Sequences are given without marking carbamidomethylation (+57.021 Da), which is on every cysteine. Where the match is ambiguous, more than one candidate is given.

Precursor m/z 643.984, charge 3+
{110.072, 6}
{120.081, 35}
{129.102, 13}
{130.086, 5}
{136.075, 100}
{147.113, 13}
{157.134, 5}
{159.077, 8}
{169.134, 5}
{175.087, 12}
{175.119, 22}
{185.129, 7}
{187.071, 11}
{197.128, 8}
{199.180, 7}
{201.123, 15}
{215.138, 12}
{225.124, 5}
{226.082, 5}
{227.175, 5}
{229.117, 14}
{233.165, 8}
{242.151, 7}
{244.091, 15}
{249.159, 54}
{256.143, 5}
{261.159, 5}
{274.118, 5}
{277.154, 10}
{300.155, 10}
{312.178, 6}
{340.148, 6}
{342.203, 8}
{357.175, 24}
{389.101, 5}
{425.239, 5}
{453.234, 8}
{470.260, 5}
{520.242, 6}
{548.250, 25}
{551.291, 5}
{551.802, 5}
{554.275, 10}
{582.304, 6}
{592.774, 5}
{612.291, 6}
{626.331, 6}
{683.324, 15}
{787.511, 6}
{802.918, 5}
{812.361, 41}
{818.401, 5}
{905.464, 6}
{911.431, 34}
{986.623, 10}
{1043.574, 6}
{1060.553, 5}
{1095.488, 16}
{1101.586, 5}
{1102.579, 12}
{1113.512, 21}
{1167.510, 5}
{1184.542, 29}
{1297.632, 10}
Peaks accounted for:
| m/z | ion |
|---|---|
| 175.119 | y1 +R |
| 312.178 | y2 +H |
| 554.275 | y4 +NQ |
| 683.324 | y5 +E |
| 812.361 | y6 +E |
| 911.431 | y7 +V |
| 1113.512 | y8 +W(ox) |
| 1184.542 | y9 +A |
| 592.774 | y9++ |
| 1297.632 | y10 +L |
| 277.154 | b2 +YL |
| 520.242 | b4 +QD |
| 1095.488 | y8-H2O |
| 548.250 | y8-H2O++ |
| 1167.510 | y9-NH3 |
| 818.401 | y13-H2O++ |
| 249.159 | a2 |
| 157.134 | int LA-CO |
| 185.129 | int LA |
| 199.180 | int LL-CO |
| 201.123 | int DL-CO |
| 227.175 | int LL |
| 229.117 | int DL |
| 242.151 | int LQ |
| 244.091 | int QD |
| 274.118 | int AW(ox) |
| 342.203 | int DLL |
| 357.175 | int LQD |
| 470.260 | int LQDL |
| 110.072 | immonium H |
| 136.075 | immonium Y |
Candidate sequences:
  YLQDLLAW(ox)VEENQHR, probability 0.90
Modifications: oxidation on W8; Formula: C86H128N24O27; Calculated monoisotopic mass: 1928.9381 Da; Explained intensity: 67%; Bond coverage: 11 of 14; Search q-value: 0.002; Source protein: Plectin (PLEC, Q15149); Location: 661-675; Stretches of unproven order: Y1-L2, Q3-D4, N12-Q13

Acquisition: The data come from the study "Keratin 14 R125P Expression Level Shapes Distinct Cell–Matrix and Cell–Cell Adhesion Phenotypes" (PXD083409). Taxon: Homo sapiens. Experimental condition: material: integrin adhesion complexes from keratinocytes; time: 72 h culture; extract: DTBP-crosslinked integrin adhesion complex isolation, in-gel trypsin digestion. The proteins were cleaved with trypsin. Acquisition instrument: Q Exactive HF.